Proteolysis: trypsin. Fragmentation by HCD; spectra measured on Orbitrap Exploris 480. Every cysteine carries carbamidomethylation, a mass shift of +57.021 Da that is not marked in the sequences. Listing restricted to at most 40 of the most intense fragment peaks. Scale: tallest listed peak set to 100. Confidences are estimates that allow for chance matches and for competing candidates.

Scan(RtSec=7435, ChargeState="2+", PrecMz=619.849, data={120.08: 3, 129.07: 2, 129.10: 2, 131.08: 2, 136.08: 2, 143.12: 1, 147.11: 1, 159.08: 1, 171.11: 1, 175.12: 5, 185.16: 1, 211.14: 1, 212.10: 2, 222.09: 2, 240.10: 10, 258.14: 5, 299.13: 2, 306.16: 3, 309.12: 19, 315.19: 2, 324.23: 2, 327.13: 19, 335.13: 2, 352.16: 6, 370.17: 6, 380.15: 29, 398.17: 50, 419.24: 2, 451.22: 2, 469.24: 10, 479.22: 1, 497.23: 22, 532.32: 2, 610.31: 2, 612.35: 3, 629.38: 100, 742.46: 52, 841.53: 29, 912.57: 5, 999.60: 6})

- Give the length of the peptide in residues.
  Peptide length = 11 residues.

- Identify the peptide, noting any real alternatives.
  [-17.0265]-QQSAVIPLLMR
Reliability: almost certain, 99%
Also possible: none

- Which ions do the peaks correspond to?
  629.38 (y5), 742.46 (y6), 398.17 (b4), 380.15 (b4-H2O), 841.53 (y7), 497.23 (b5), 327.13 (b3), 309.12 (b3-H2O), 469.24 (a5), 240.10 (b2), 370.17 (a4), 999.60 (y9), 175.12 (y1), 258.14 (int. SAV), 912.57 (y8), 612.35 (y5-NH3), 306.16 (y2), 212.10 (a2), 315.19 (y5²⁺), 131.08 (int. SA-CO), 610.31 (b6), 419.24 (y3), 299.13 (a3), 324.23 (int. IPL), 222.09 (b2-H2O), 532.32 (y4), 159.08 (int. SA), 479.22 (b5-H2O), 211.14 (int. IP), 143.12 (int. AV-CO), 171.11 (int. AV)